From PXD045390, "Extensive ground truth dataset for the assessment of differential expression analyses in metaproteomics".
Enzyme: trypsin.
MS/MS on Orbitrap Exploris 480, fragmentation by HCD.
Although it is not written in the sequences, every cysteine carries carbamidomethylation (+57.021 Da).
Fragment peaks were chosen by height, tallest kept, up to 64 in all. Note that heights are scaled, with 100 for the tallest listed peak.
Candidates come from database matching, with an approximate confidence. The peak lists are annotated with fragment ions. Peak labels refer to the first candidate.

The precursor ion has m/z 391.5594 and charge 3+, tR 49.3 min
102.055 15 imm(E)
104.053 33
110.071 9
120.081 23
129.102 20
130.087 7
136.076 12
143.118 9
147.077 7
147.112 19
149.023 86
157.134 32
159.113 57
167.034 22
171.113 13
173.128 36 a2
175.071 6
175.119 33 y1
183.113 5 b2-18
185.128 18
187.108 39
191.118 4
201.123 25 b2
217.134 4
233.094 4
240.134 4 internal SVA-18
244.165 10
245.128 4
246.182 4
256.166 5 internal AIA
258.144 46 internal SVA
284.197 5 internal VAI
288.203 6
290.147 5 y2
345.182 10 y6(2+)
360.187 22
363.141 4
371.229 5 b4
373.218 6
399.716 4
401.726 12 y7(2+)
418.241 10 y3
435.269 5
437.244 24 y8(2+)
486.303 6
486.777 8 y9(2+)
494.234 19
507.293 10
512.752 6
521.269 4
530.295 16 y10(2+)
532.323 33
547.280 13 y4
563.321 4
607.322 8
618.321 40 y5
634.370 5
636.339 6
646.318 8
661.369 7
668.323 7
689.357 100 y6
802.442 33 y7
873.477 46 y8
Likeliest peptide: ISVAIAAEKDR (confidence 0.99)
Modified residues: none | Formula: C50H89N15O17 | Mass error: +0.2 ppm | Intensity explained: 45% | Bonds covered: 10 of 10 | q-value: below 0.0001 | Order not fixed by the main ion series: none